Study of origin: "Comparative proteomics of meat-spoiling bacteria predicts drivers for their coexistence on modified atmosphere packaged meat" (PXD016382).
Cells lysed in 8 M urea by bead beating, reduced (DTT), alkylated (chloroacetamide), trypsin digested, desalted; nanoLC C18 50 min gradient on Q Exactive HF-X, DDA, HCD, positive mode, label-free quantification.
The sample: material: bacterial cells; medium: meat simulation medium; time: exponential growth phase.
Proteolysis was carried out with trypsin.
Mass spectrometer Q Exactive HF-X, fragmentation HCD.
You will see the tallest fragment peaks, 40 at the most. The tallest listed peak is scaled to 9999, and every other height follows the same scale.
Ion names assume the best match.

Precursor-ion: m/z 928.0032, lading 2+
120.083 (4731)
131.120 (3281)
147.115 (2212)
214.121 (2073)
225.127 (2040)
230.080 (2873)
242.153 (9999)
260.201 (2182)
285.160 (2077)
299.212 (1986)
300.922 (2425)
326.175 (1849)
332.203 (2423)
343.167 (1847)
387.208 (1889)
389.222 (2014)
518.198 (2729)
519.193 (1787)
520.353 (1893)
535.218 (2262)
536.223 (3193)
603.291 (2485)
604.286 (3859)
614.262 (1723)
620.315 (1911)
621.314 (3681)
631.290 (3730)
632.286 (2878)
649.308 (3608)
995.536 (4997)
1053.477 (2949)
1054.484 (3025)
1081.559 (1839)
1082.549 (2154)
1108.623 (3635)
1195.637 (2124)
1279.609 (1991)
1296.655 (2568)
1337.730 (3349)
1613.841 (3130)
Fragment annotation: 242.153 -> b2, 995.536 -> y8, 120.083 -> Imm-F, 1108.623 -> y9, 1337.730 -> y11, 1613.841 -> y13, 147.115 -> y1, 260.201 -> y2, 225.127 -> b2-NH3, 389.222 -> b3, 520.353 -> y4
Call: LQFETQLC(+57.02)SDIFLLK - 99%
Modified residues: carbamidomethylation on C8
Calculated monoisotopic mass: 1853.9597 Da
Share of listed intensity explained: 35%
Cleavages seen: 8 of 14
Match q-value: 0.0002
Protein: asparaginase (ansA, A0A1D2KG74)
Species: Brochothrix thermosphacta
Stretches of unproven order: L1-Q2, T5-Q6, C8-I11, F12-L13